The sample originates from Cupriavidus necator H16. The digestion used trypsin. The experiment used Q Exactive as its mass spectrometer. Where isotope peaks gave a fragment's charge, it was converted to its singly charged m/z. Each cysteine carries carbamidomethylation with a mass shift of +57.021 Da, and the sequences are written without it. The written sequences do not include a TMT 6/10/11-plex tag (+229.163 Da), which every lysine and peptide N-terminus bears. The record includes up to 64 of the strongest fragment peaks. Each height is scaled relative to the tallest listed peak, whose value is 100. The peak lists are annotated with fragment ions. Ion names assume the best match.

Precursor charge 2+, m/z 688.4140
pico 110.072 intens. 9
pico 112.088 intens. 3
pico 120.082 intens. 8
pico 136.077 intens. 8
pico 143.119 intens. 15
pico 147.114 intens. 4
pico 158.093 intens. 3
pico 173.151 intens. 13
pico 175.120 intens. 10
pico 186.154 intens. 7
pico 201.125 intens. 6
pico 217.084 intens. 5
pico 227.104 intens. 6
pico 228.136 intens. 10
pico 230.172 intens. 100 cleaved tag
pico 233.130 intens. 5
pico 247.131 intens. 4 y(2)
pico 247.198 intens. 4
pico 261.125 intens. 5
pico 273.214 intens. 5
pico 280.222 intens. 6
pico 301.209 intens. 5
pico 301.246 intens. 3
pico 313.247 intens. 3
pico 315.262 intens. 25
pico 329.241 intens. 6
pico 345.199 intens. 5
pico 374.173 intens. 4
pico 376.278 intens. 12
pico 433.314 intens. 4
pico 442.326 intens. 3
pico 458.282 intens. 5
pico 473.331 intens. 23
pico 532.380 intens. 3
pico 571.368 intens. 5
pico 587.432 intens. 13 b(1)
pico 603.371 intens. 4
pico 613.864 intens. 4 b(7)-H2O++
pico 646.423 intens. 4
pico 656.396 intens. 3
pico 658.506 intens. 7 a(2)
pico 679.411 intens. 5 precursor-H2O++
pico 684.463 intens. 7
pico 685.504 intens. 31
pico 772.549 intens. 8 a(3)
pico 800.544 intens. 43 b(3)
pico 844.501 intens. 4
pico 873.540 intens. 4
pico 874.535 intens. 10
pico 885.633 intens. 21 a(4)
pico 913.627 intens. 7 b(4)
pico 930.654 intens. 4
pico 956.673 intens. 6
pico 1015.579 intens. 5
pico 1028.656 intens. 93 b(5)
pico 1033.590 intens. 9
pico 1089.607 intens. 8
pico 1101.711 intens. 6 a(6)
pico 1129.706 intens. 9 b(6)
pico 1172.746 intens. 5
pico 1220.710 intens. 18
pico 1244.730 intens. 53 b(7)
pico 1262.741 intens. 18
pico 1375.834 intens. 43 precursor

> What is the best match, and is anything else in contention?
KVNIDTDI
Est. probability: 0.95

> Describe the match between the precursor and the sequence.
Since the calculated m/z is 688.4135, the error works out to +0.7 ppm.

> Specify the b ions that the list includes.
b1, b3, b4, b5, b6 and b7.